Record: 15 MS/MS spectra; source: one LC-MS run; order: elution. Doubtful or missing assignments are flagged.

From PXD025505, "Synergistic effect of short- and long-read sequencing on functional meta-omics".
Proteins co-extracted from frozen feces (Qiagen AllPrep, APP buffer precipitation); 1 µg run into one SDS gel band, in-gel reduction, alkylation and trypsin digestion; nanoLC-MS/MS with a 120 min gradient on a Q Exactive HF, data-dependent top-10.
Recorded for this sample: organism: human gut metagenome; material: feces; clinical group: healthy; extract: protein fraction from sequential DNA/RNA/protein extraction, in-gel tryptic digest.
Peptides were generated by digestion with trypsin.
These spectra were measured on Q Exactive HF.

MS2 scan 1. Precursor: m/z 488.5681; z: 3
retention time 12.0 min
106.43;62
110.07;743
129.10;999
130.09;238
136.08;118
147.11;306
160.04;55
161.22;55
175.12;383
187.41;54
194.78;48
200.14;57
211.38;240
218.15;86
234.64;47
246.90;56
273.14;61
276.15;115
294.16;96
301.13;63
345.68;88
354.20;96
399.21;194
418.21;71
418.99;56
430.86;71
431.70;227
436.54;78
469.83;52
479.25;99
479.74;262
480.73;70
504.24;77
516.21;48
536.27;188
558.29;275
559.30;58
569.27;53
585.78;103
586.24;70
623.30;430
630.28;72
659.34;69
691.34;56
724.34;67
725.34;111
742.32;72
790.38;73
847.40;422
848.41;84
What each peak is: y1 +R 175.12, y3 +SH 399.21, y4 +H 536.27, y5 +S 623.30, y9^2 504.24, y10^2 +Y 585.78, y11^3 +H 436.54, b3 +GVH 294.16, b7 742.32, b3-H2O 276.15, a2 129.10, internal HY-CO 273.14, internal HY 301.13, immonium H 110.07, immonium Y 136.08
Match: GVHYGNNVSHSHR (prob. 95%)
Cleavages seen: 8 of 12; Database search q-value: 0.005; Order not fixed by the main ion series: G1-V2, G5-N7, S11-H12

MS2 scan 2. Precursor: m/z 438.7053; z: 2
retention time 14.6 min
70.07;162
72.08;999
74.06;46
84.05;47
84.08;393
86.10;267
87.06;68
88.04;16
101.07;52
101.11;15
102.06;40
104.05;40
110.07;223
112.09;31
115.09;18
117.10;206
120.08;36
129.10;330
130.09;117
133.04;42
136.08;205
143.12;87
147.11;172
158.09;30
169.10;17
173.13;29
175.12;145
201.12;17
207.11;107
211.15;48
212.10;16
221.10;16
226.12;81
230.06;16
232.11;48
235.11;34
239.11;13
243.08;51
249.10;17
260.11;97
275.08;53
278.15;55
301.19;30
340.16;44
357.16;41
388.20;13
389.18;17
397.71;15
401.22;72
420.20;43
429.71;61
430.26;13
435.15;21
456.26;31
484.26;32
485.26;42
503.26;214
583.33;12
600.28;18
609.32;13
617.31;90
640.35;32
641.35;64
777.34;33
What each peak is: y1 +K 147.11, y2 +M 278.15, y4 +PQ 503.26, y5 +N 617.31, y6 +C(+57.02) 777.34, b2 +VC(+57.02) 260.11, y1-H2O 129.10, y1-NH3 130.09, y3-H2O 388.20, y5-NH3 600.28, a2 232.11, precursor-H2O^2 429.71, internal NPQ 340.16, internal PQM 357.16, immonium P 70.07, immonium V 72.08, immonium Q-NH3 84.05, immonium K-NH3 84.08, immonium N 87.06, immonium Q 101.07, immonium K 101.11, immonium M 104.05, immonium C(cam) 133.04
Match: VC(+57.02)NPQMK (prob. 90%)
Cleavages seen: 5 of 6; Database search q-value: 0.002; Order not fixed by the main ion series: P4-Q5

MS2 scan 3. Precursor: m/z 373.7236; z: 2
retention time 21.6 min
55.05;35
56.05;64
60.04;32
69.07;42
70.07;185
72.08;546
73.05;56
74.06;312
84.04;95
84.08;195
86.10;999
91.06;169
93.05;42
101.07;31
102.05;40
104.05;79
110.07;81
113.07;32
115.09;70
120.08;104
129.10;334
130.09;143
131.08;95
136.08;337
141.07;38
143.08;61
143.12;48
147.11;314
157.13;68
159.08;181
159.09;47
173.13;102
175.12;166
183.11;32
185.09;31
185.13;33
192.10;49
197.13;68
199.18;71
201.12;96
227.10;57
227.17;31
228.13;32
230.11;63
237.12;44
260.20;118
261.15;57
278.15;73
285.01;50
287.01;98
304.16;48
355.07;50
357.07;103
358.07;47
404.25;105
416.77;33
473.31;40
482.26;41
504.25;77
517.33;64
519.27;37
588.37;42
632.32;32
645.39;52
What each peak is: y1 +K 147.11, y2 +L 260.20, y4 +GS 404.25, y5 +I 517.33, y6 +A 588.37, y7 +G 645.39, b2 +TG 159.08, b3 +A 230.11, y1-H2O 129.10, y1-NH3 130.09, b2-H2O 141.07, a1 74.06, a2 131.08, immonium S 60.04, immonium K-NH3 84.08, immonium L/I 86.10
Match: TGAIGSLK (prob. 95%)
Cleavages seen: 6 of 7; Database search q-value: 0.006; Order not fixed by the main ion series: G5-S6

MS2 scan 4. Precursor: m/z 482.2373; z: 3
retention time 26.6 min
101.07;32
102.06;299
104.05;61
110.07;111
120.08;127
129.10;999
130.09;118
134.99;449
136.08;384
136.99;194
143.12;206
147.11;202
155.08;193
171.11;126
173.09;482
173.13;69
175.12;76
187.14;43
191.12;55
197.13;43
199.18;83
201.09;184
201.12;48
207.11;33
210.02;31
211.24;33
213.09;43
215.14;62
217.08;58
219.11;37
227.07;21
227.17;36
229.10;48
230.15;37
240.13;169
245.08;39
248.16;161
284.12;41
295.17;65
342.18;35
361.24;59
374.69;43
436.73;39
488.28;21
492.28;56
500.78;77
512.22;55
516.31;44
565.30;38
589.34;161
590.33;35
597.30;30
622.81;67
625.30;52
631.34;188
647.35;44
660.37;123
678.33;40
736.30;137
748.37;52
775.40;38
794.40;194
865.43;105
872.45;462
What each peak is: -
Match: unidentified

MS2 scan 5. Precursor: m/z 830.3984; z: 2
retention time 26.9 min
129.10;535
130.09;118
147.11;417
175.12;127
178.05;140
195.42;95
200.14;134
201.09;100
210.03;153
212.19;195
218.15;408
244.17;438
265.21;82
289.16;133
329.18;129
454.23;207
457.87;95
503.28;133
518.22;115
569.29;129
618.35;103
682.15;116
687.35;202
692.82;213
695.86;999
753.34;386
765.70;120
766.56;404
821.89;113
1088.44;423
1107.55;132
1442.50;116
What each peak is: y1 +K 147.11, y4 +YGS 454.23, y7 +PSD 753.34, y10 +DGY 1088.44, b2 +KA 200.14, y1-H2O 129.10, y1-NH3 130.09, precursor-NH3^2 821.89
Match: KATATVDGYPSDYGSK (prob. 90%)
Cleavages seen: 5 of 15; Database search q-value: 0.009; Order not fixed by the main ion series: K1-A2, T3-V6, D7-Y9, P10-D12, Y13-S15

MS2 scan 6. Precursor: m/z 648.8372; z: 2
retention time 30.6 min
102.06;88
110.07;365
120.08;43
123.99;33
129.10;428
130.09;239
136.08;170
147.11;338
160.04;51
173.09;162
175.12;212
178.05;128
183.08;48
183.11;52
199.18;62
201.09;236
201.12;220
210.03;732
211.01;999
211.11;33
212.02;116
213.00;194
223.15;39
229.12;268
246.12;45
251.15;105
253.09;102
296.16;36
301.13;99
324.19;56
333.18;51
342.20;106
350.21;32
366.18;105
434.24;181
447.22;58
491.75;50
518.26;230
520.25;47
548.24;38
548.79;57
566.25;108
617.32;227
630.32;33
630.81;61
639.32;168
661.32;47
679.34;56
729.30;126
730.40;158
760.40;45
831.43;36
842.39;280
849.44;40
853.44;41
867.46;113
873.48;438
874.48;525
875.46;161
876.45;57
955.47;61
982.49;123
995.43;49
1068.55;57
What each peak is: y1 +K 147.11, y3 +GE 333.18, y4 +N 447.22, y5 +A 518.26, y6 +V 617.32, y7 +L 730.40, y8 +H 867.46, y8^2 434.24, y9 +D 982.49, y9^2 491.75, b2 +EA 201.09, b5 +IDH 566.25, b6 +L 679.34, b8 +VA 849.44, y1-H2O 129.10, y1-NH3 130.09, b2-H2O 183.08, b3-H2O 296.16, b5-H2O 548.24, b6-H2O 661.32, b7-H2O 760.40, b8-H2O 831.43, a1 102.06, a2 173.09, precursor-H2O^2 639.32, internal HLV 350.21, internal IDH 366.18, immonium H 110.07
Match: EAIDHLVANGEK as its M+1 isotope (prob. 90%)
Cleavages seen: 9 of 11; Order not fixed by the main ion series: E1-A2, G10-E11

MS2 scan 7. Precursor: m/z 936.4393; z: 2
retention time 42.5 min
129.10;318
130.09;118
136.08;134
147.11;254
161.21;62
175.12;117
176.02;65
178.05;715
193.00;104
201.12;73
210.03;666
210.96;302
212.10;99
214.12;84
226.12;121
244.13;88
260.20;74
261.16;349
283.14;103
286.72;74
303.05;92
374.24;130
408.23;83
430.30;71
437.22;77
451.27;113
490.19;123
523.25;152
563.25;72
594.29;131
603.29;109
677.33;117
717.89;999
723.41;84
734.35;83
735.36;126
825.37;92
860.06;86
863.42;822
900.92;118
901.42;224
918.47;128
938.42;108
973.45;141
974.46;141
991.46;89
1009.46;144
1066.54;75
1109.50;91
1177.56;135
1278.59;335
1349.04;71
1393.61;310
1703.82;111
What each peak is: y1 +K 147.11, y2 +N 261.16, y3 +I 374.24, y7 863.42, y10 +GEQ 1177.56, y11 +T 1278.59, y12 +D 1393.61, y17^2 900.92, b3 +APG 226.12, b4 +G 283.14, b7 +PVD 594.29, b11 1009.46, y1-H2O 129.10, y1-NH3 130.09, y2-NH3 244.13, y8-NH3 974.46, b8-H2O 677.33, b9-H2O 734.35, b11-H2O 991.46, internal PGG 212.10, internal PGGPV 408.23, internal PYND 490.19, internal PGGPVD 523.25, immonium Y 136.08, y17^2 iso1 901.42
Match: APGGPVDTGEQPYNDINK (prob. 99%)
Cleavages seen: 10 of 17; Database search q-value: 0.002; Order not fixed by the main ion series: P2-G3, P5-V6, G9-Q11, P12-D15

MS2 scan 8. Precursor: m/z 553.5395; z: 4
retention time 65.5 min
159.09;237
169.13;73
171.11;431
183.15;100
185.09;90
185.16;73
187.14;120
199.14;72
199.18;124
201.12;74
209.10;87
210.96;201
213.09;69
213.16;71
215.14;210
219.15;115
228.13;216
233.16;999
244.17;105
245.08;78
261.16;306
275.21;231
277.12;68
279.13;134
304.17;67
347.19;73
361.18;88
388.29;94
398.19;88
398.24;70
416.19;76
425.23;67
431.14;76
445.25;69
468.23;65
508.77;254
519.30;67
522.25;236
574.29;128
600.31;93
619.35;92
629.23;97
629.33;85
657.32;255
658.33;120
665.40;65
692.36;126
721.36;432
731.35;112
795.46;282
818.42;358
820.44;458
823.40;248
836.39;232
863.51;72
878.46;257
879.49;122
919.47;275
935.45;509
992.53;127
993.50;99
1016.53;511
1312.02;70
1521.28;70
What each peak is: y2 +KK 275.21, y3 +I 388.29, y7 818.42, y8 +T 919.47, y9 +P 1016.53, y9^2 508.77, b2 +FL 261.16, b7 820.44, a2 233.16, internal DEAD 431.14, internal PPLH 445.25
Match: FLDPPLHEFVPTDEADIKK (prob. 90%)
Cleavages seen: 7 of 18; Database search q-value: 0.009; Order not fixed by the main ion series: F1-L2, D3-H7, E8-V10, D13-D16

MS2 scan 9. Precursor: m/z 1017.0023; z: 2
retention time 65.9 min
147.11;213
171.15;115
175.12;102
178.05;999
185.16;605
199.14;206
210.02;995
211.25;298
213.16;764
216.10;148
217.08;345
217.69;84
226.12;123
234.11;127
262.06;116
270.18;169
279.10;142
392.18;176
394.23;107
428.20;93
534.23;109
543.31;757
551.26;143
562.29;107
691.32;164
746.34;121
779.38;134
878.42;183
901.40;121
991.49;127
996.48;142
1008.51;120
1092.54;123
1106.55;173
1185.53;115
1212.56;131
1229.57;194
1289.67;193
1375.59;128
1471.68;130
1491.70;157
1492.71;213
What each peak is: -
Match: no peptide assigned

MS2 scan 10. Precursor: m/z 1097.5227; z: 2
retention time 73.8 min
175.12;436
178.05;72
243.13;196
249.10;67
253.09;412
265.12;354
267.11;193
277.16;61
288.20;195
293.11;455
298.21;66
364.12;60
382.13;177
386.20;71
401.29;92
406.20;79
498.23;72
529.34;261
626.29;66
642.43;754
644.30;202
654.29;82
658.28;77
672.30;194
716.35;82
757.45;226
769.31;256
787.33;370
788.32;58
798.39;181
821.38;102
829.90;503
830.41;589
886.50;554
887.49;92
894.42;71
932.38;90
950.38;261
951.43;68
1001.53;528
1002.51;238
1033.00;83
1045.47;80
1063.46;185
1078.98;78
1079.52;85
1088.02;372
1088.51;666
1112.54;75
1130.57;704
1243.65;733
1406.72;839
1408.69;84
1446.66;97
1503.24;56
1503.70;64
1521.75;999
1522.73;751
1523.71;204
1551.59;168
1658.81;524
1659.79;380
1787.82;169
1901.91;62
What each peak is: -
Match: no reliable match

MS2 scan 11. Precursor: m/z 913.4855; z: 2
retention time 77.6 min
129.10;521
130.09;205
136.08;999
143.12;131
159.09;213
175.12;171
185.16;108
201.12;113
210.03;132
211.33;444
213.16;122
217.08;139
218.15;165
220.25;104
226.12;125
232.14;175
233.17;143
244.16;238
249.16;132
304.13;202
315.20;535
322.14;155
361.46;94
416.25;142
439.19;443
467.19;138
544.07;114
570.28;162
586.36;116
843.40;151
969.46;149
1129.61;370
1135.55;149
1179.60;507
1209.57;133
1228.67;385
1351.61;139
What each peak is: -
Match: not identified

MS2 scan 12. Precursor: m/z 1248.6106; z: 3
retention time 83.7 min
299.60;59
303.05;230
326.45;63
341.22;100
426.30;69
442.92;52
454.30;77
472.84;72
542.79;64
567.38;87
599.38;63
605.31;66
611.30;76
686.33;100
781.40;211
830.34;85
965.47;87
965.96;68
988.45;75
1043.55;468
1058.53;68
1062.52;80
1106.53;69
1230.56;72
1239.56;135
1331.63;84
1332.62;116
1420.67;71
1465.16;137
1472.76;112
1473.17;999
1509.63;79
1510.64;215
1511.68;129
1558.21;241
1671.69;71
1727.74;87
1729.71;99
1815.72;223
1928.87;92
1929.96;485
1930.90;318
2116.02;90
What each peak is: y5 605.31, y9 1043.55, y17 1929.96, y17^2 965.47, y18 +W 2116.02, y18^2 1058.53, y21^2 +NTE 1230.56, y23^2 +TT 1331.63, y26^2 +PAD 1473.17, y28^2 +GI 1558.21, b7 686.33, b6-H2O 611.30, b8-H2O 781.40
Match: LADETVGIPADTTNTEWPAMVEC(+57.02)AKPVIEQSTNR (prob. 90%)
Cleavages seen: 9 of 33; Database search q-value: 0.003; Order not fixed by the main ion series: L1-V6, P9-D11, N14-E16, P18-K25, P26-E29, Q30-R34

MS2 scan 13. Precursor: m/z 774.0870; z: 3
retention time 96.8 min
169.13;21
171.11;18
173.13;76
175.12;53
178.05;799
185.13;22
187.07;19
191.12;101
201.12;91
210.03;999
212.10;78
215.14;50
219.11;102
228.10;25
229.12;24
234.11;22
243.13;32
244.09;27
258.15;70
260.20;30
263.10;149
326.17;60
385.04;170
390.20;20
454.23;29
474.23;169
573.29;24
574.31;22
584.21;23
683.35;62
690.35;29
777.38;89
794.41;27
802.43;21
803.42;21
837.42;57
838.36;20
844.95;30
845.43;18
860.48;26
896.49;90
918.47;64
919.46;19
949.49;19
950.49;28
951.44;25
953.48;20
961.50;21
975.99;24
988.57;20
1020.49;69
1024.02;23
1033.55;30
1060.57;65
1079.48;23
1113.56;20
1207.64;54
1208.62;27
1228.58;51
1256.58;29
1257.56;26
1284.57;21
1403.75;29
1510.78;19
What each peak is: -
Match: unidentified

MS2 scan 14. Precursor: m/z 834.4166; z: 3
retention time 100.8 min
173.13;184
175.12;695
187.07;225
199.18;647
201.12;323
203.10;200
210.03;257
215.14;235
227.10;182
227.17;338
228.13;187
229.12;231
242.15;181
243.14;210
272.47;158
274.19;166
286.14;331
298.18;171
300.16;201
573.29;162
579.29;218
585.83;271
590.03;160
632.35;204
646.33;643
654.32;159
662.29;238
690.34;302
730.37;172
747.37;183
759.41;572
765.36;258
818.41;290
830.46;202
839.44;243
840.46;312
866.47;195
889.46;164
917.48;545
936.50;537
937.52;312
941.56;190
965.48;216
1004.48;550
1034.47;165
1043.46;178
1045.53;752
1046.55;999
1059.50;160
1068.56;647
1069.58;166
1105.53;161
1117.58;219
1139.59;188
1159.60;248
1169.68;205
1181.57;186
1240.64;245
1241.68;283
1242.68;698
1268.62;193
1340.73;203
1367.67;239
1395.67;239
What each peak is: -
Match: unassigned

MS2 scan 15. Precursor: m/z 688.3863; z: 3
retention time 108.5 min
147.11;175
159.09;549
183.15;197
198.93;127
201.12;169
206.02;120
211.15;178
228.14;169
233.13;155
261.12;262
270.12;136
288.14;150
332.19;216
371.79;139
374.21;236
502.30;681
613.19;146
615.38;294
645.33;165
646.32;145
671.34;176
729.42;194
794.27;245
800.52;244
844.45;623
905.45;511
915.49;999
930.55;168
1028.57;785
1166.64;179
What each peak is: -
Match: unknown